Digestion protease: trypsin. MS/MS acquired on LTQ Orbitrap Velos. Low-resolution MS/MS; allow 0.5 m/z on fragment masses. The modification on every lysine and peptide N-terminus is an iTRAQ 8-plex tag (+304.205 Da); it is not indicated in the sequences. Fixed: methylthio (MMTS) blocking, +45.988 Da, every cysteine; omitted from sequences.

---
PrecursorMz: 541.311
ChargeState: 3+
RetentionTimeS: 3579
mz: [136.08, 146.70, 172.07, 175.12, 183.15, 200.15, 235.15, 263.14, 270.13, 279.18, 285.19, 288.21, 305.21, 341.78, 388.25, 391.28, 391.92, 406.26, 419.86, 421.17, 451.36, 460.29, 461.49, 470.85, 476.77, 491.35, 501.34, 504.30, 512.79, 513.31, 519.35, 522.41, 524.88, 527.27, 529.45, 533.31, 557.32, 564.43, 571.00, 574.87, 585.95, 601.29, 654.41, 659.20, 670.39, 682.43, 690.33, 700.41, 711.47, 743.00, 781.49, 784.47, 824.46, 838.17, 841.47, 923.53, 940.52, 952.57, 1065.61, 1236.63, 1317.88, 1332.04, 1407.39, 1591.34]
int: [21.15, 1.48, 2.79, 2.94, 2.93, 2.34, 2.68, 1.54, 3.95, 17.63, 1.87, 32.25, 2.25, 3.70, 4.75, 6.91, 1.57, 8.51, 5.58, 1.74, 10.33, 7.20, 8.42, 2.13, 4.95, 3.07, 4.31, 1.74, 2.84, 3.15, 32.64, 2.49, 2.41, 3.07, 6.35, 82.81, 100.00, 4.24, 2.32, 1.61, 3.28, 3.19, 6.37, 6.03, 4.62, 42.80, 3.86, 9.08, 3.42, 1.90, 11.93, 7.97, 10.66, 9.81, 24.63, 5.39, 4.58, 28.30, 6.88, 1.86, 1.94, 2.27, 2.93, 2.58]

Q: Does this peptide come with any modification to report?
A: Modifications to report: none.

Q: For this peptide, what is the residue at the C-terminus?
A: The residue is arginine (R).

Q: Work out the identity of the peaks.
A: 175.12 -> y(1) +R | 288.21 -> y(2) +I | 460.29 -> y(4) +GD | 557.32 -> y(5) +P | 279.18 -> y(5)++ | 670.39 -> y(6) +L | 784.47 -> y(7) +N | 841.47 -> y(8) +G | 940.52 -> y(9) +V | 470.85 -> y(9)++ | 406.26 -> b(1) +T | 519.35 -> b(2) +L | 682.43 -> b(3) +Y | 781.49 -> b(4) +V | 952.57 -> b(6) +GN | 476.77 -> b(6)++ | 1065.61 -> b(7) +L | 533.31 -> b(7)++ | 824.46 -> y(8)-NH3 | 923.53 -> y(9)-NH3 | 501.34 -> b(2)-H2O | 601.29 -> b(9)-H2O++ | 491.35 -> a(2) | 654.41 -> a(3) | 136.08 -> imm(Y)

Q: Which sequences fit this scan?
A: {"TLYVGNLPGDIR": "firm, 99%"}